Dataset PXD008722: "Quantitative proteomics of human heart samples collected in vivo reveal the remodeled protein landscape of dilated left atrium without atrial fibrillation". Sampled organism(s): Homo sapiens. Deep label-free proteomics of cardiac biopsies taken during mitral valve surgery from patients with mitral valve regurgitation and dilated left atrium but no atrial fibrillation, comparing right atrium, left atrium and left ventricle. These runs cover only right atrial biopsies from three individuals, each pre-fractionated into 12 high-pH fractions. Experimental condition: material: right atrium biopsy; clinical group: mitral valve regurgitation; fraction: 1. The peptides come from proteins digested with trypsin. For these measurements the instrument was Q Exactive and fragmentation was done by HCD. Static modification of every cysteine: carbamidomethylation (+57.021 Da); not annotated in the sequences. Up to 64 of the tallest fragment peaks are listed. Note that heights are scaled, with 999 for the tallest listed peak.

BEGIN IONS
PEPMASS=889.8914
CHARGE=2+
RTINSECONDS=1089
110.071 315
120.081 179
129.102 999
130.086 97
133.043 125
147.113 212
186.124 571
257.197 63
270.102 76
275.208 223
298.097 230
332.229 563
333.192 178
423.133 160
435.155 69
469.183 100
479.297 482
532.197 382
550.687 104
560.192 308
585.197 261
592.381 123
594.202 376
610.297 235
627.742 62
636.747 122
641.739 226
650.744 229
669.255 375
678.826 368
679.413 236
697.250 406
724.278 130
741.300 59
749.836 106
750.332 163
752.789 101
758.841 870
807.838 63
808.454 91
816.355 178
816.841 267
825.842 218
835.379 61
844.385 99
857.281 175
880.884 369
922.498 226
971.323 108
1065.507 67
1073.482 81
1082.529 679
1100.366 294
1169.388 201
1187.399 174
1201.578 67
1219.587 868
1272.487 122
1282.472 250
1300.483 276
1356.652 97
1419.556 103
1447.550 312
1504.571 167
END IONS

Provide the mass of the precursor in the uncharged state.
Using (m/z − 1.00728) × 2, the mass is 1777.768 Da.

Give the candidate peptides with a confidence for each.
FDCHHCNESLFGKK (confidence 0.99)

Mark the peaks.
110.071 is imm H; 120.081 is imm F; 129.102 is y1-H2O; 130.086 is y1-NH3; 133.043 is imm C(cam); 147.113 is y1; 186.124 is GK internal; 257.197 is y2-H2O; 270.102 is CH-CO internal; 275.208 is y2; 298.097 is CH internal; 332.229 is y3; 333.192 is FGK internal; 423.133 is b3; 435.155 is CHH internal; 479.297 is y4; 532.197 is a4; 550.687 is b8 2+; 560.192 is b4; 585.197 is b9-H2O 2+; 592.381 is y5; 594.202 is b9 2+; 610.297 is y10 2+; 641.739 is b10-H2O 2+; 650.744 is b10 2+; 669.255 is a5; 678.826 is y11 2+; 679.413 is y6; 697.250 is b5; 724.278 is b11 2+; 749.836 is y12-H2O 2+; 750.332 is y12-NH3 2+; 752.789 is b12 2+; 758.841 is y12 2+; 807.838 is b13-H2O 2+; 808.454 is y7; 816.355 is y13 2+; 816.841 is b13 2+; 857.281 is b6; 880.884 is parent-H2O 2+; 922.498 is y8; 971.323 is b7; 1065.507 is y9-NH3; 1082.529 is y9; 1100.366 is b8; 1169.388 is b9-H2O; 1187.399 is b9; 1201.578 is y10-H2O; 1219.587 is y10; 1272.487 is a10; 1282.472 is b10-H2O; 1300.483 is b10; 1356.652 is y11; 1419.556 is a11; 1447.550 is b11; 1504.571 is b12

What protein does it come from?
Four and a half LIM domains protein 2 (FHL2, Q14192), residues 5 to 18.

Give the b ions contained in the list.
b3, b4, b5, b6, b7, b8, b9, b10, b11, b12 and b13.

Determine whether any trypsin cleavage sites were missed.
1, on the C-terminal side of K13.